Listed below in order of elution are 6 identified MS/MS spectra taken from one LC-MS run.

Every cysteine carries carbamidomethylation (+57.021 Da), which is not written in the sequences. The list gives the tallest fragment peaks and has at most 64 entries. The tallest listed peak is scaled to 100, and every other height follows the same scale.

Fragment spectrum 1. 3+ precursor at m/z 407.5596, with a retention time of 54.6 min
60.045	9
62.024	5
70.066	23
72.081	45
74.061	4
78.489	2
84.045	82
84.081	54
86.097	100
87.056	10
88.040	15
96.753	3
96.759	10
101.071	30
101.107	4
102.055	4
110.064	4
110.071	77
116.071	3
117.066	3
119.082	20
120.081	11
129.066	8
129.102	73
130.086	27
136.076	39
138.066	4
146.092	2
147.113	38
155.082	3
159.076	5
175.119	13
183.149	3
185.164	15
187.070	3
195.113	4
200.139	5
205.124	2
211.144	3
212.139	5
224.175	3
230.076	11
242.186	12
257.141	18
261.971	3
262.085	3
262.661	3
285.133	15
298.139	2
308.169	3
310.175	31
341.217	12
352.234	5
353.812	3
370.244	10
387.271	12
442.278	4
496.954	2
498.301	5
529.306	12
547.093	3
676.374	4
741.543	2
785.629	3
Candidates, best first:
- KLQQADNLYK | 95%
Mods: none
Fragment ions: 74.06: y1(2+), 84.05: immonium Q-17, 84.08: immonium K-17, 86.10: immonium L/I, 87.06: immonium N, 88.04: immonium D, 101.07: immonium Q, 101.11: a1, 129.10: y1-18, 130.09: y1-17, 136.08: immonium Y, 147.11: y1, 224.18: b2-18, 242.19: b2, 310.18: y2, 352.23: b3-18, 370.24: b3, 498.30: b4

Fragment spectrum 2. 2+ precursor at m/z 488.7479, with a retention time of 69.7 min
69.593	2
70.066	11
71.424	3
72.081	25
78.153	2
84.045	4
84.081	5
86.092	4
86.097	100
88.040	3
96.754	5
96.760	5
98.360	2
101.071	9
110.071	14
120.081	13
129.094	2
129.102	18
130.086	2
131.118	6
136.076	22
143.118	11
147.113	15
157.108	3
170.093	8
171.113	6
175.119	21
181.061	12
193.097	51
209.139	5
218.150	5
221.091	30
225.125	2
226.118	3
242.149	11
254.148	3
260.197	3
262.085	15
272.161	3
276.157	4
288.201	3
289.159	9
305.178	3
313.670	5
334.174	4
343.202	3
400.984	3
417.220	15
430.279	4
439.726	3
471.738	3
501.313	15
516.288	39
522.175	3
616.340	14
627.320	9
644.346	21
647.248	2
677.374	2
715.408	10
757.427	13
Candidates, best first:
- NM[Oxidation]VDAAAIR | 99%
Mods: oxidation on M2
Fragment ions: 72.08: immonium V, 86.10: immonium L/I, 88.04: immonium D, 157.11: y1-18, 175.12: y1, 262.09: b2, 288.20: y2, 430.28: y4, 501.31: y5, 616.34: y6, 715.41: y7
Another precursor seems to contribute: GYLQVQNR, charge 2, m/z 489.26; its peaks: 221.09: b2, 289.16: y2, 334.17: b3, 417.22: y3, 516.29: y4, 644.35: y5, 757.43: y6

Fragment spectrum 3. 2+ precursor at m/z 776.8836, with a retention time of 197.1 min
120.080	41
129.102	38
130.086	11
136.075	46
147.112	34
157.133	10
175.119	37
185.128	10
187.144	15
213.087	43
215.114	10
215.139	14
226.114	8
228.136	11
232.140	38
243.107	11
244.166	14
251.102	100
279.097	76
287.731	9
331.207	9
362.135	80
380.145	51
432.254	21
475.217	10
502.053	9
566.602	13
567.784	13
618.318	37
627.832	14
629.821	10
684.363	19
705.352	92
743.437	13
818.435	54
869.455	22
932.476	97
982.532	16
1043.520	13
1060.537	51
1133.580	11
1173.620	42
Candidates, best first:
- DYTLQNLSGETVGR | 99%
Mods: none
Fragment ions: 136.08: immonium Y, 175.12: y1, 187.14: int. TL-28, 215.11: y2-17, 215.14: int. TL, 228.14: int. NL, 232.14: y2, 243.11: int. QN, 251.10: a2, 279.10: b2, 331.21: y3, 362.14: b3-18, 380.15: b3, 432.25: y4, 475.22: b4-18, 618.32: y6, 705.35: y7, 818.44: y8, 932.48: y9, 1060.54: y10, 1173.62: y11

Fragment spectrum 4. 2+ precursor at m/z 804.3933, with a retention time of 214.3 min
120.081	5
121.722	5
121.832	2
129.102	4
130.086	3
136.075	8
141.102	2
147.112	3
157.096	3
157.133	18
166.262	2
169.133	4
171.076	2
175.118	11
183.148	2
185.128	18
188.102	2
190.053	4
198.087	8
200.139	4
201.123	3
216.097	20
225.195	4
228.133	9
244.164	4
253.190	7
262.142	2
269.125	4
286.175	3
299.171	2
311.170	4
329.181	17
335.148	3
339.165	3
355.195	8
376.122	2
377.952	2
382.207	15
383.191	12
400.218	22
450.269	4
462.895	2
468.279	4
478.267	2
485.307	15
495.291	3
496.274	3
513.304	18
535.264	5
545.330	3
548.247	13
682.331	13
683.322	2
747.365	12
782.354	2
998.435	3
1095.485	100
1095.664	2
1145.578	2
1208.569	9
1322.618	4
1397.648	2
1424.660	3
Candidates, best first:
- ALTNLPSNDFSLCR | 99%
Mods: only the fixed ones
Fragment ions: 120.08: immonium F, 157.13: a2, 175.12: y1, 185.13: b2, 188.10: int. TN-28, 198.09: int. TN-18, 200.14: int. NL-28, 201.12: int. SL, 216.10: int. TN, 228.13: int. NL, 286.18: b3, 311.17: int. LTN-18, 329.18: int. LTN, 335.15: y2, 382.21: b4-18, 383.19: b4-17, 400.22: b4, 485.31: a5, 495.29: b5-18, 496.27: b5-17, 513.30: b5, 535.26: y4, 548.25: y9(2+), 682.33: y5, 998.44: y8, 1095.49: y9, 1208.57: y10, 1322.62: y11

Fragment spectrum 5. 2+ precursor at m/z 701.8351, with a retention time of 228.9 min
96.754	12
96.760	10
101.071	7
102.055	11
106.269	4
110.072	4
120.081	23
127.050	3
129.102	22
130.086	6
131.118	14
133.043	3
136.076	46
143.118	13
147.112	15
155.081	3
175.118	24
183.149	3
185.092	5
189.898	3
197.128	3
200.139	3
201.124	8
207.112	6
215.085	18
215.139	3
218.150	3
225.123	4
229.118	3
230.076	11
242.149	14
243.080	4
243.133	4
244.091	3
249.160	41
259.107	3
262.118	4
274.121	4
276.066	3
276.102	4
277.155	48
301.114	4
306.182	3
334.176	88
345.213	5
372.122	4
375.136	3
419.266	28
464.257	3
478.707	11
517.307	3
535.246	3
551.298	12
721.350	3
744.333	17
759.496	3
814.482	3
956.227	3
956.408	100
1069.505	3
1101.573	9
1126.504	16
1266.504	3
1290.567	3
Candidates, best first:
- IYGIPDSGFYDR | 90%
Mods: none
Fragment ions: 120.08: immonium F, 136.08: immonium Y, 175.12: y1, 249.16: a2, 277.16: b2, 306.18: a3, 334.18: b3, 478.71: y8(2+), 535.25: y9(2+), 744.33: y6, 956.41: y8, 1069.51: y9, 1126.50: y10

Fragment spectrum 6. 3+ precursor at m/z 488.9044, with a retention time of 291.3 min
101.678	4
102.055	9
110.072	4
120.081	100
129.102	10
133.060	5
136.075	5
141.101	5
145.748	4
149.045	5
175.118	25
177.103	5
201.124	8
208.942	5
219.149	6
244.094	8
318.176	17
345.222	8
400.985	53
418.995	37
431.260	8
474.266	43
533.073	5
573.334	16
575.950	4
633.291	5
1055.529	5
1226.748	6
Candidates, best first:
- DQGSLEDFVEGLR | 90%
Mods: none
Fragment ions: 102.06: immonium E, 120.08: immonium F, 175.12: y1, 201.12: int. SL, 244.09: b2, 345.22: y3, 474.27: y4, 573.33: y5

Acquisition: Sample from Trichoplax sp. H2. Conditions of this sample: material: whole animals. Digestion protease: trypsin. The spectra come from Q Exactive, and fragmentation was by HCD.